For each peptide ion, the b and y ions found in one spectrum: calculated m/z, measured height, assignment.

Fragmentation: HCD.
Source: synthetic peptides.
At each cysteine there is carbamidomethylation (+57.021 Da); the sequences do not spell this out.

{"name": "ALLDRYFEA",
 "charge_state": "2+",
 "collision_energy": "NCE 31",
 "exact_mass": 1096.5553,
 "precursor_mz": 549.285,
 "mz": [913.441, 800.357, 185.128, 879.472, 732.404, 1008.515, 685.330, 569.341, 1026.526, 219.098, 298.213],
 "ab": [100, 34, 24, 21, 10, 10, 9, 6, 5, 2, 2],
 "assignment": ["y7", "y6", "b2", "b7", "b6", "b8", "y5", "b5", "y8", "y2", "b3"]}

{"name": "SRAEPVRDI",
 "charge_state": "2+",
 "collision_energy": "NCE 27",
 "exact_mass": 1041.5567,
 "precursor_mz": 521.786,
 "mz": [456.238, 599.351, 444.220, 799.431, 398.725, 640.341, 244.140, 728.394, 247.129, 541.273, 132.102, 315.178, 271.140],
 "ab": [100, 79, 65, 50, 43, 24, 18, 14, 13, 5, 4, 4, 3],
 "assignment": ["b8 2+", "y5", "b4", "y7", "b7 2+", "b6", "b2", "y6", "y2", "b5", "y1", "b3", "b5 2+"]}

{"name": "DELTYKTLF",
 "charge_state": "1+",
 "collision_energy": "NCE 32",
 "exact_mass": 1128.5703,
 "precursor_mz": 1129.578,
 "mz": [245.077, 459.209, 851.415, 358.161, 508.313, 671.376, 964.499, 622.272, 166.086, 279.170, 750.367, 772.424],
 "ab": [100, 71, 60, 57, 35, 10, 10, 6, 5, 4, 4, 2],
 "assignment": ["b2", "b4", "b7", "b3", "y4", "y5", "b8", "b5", "y1", "y2", "b6", "y6"]}

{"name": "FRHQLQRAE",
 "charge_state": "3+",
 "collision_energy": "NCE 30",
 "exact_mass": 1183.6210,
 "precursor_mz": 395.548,
 "mz": [503.257, 441.236, 616.341, 304.177, 285.151, 569.294, 375.199, 221.121, 519.291, 744.400, 148.060, 341.693, 483.773, 219.098, 405.722, 308.674, 682.378],
 "ab": [100, 77, 62, 45, 42, 29, 26, 25, 25, 18, 12, 7, 7, 6, 5, 3, 3],
 "assignment": ["y4", "b3", "y5", "b2", "b4 2+", "b4", "y3", "b3 2+", "b8 2+", "y6", "y1", "b5 2+", "b7 2+", "y2", "b6 2+", "y5 2+", "b5"]}